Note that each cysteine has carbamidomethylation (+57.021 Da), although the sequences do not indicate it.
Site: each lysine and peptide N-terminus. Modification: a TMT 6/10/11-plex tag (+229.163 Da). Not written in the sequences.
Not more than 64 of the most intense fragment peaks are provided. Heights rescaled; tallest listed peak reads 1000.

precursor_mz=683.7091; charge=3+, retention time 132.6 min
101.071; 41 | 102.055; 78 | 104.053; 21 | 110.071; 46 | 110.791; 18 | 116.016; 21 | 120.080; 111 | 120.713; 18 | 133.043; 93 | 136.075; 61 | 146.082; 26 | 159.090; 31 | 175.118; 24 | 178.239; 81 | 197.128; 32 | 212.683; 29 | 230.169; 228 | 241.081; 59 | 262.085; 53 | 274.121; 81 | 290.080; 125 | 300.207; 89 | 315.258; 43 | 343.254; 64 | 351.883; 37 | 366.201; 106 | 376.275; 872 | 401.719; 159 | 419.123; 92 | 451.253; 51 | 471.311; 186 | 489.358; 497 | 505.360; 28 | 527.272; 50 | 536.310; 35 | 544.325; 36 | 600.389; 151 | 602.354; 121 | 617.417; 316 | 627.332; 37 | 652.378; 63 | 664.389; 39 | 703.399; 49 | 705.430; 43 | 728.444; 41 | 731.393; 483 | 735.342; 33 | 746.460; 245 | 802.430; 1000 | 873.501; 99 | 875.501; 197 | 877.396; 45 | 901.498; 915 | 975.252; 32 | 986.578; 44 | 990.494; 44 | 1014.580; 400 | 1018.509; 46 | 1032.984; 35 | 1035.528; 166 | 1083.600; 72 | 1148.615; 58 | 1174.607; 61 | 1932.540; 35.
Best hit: LQMEAVLCEEQLK [99%]
Chemical formula: C83[13C]8H155N19[15N]2O27S2
Monoisotopic mass: 2048.1052 Da
Precursor error: +0.1 ppm
Explained intensity: 80%
Bonds covered: 12 of 12
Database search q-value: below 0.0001
Observed mass: 2048.105 Da
Assigned peaks: 802.430 [b5]; 901.498 [b6]; 376.275 [y1]; 489.358 [y2]; 731.393 [b4]; 1014.580 [b7]; 617.417 [y3]; 746.460 [y4]; 230.169 [cleaved tag]; 875.501 [y5]; 471.311 [b2]; 1035.528 [y6]; 600.389 [y3-NH3]; 290.080 [int CE]; 602.354 [b3]; 873.501 [a6]; 133.043 [imm(C(cam))]; 419.123 [int CEE]; 274.121 [int LC]; 102.055 [imm(E)]; 343.254 [b1]; 1174.607 [b8]; 1148.615 [y7]; 262.085 [int CE-CO]; 703.399 [a4]; 1018.509 [y6-NH3]; 315.258 [a1]; 728.444 [y4-H2O]; 101.071 [imm(Q)]; 104.053 [imm(M)]

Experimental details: The sample comes from Felis catus. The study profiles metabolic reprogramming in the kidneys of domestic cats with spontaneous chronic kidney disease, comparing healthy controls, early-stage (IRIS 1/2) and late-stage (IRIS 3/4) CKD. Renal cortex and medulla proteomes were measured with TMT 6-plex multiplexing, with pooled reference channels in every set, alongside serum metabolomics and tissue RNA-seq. Recorded for this sample: material: kidney cortex. Cleaved with trypsin. Source instrument: Orbitrap Fusion Lumos.